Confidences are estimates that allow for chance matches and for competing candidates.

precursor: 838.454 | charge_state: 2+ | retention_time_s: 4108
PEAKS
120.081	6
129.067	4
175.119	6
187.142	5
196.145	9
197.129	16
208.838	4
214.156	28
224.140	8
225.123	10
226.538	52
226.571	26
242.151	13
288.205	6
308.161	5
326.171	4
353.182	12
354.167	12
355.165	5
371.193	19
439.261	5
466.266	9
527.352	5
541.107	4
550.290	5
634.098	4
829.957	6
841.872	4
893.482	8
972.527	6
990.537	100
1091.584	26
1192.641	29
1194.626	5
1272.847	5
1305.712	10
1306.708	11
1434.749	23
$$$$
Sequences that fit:
  QIELTTPGAGTLVGYR (90%)
Modifications: none
Formula: C74H122N20O24
Calculated monoisotopic mass: 1674.8941 Da
Share of listed intensity explained: 66%
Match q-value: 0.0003
From protein: Carboxylic ester hydrolase (FOMPIDRAFT_129200, S8F890)
Measured neutral mass: 1674.893 Da
Peak identities: y1 at 175.119 | y9 at 893.482 | y10 at 990.537 | y11 at 1091.584 | y12 at 1192.641 | y13 at 1305.712 | y14 at 1434.749 | b2 at 242.151 | b3 at 371.193 | y10-H2O at 972.527 | b2-H2O at 224.140 | b2-NH3 at 225.123 | b3-H2O at 353.182 | b3-NH3 at 354.167 | b4-H2O at 466.266 | a2 at 214.156 | precursor-NH3²⁺ at 829.957 | GA internal at 129.067 | y13 M+1 at 1306.708

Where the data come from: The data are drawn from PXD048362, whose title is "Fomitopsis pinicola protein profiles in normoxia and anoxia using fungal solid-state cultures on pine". The biological material was derived from Fomitopsis pinicola. Enzyme used for proteolysis: trypsin. Acquisition was done on Orbitrap Exploris 480.